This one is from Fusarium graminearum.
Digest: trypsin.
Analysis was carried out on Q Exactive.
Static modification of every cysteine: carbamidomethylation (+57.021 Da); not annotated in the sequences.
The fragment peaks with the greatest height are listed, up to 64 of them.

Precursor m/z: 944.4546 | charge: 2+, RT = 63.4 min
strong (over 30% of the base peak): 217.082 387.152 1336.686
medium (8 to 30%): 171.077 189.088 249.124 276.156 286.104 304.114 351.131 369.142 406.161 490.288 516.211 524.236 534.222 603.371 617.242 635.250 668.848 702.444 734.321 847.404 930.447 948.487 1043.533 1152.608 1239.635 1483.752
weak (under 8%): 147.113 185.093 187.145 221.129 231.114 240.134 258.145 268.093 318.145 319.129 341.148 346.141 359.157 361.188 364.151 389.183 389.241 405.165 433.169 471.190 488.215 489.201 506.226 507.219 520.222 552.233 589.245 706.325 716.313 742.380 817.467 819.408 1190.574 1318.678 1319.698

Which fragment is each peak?
y1 147.113, PS internal 185.093, a2 189.088, b2 217.082, TF-CO internal 221.129, TF-H2O internal 231.114, TF internal 249.124, y2-H2O 258.145, y2 276.156, b3-H2O 286.104, b3 304.114, b4-H2O 387.152, FPSG internal 389.183, y3 389.241, b4 405.165, y4 490.288, PSGFM internal 520.222, a5 524.236, b5-H2O 534.222, b5 552.233, y5 603.371, PSGFMD internal 635.250, y12++ 668.848, y6 702.444, y13++ 742.380, y7 817.467, y10 1152.608, y11 1239.635, y12-H2O 1318.678, y12 1336.686, y13 1483.752

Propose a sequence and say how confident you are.
TDSTFPSGFMDVITIEK (99%)

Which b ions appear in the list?
b2, b3, b4 and b5.